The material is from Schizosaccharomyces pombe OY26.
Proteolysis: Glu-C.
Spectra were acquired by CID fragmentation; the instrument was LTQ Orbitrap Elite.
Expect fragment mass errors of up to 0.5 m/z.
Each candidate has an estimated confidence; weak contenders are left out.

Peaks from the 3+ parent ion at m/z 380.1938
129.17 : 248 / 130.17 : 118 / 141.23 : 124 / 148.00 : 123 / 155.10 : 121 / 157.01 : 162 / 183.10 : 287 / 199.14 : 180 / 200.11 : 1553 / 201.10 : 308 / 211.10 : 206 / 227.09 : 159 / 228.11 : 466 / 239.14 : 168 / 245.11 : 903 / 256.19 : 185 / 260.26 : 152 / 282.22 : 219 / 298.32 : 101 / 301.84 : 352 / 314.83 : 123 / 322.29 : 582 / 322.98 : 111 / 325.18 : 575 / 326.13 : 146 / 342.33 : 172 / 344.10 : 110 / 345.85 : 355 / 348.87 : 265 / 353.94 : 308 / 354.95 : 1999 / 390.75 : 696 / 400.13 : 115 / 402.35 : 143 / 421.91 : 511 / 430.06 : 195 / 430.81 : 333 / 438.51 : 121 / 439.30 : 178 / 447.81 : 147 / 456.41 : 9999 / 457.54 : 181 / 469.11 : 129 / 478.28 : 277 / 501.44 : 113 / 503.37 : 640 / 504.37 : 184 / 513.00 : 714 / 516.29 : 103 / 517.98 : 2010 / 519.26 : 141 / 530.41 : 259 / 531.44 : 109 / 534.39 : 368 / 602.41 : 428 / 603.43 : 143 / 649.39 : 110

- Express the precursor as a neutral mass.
  1137.560 Da, i.e. (m/z − 1.00728) × 3.

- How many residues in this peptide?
  10 residues long.

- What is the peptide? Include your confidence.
  #1 NIMQAAKHPE (98%)

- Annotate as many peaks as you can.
  245.11  y2
390.75  y7++
456.41  y8++
513.00  y9++
228.11  b2
211.10  b2-NH3
200.11  a2

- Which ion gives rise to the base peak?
  For m/z 456.41, the assignment is y8++: the last 8 residues (MQAAKHPE), charge 2+.

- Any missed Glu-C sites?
  No.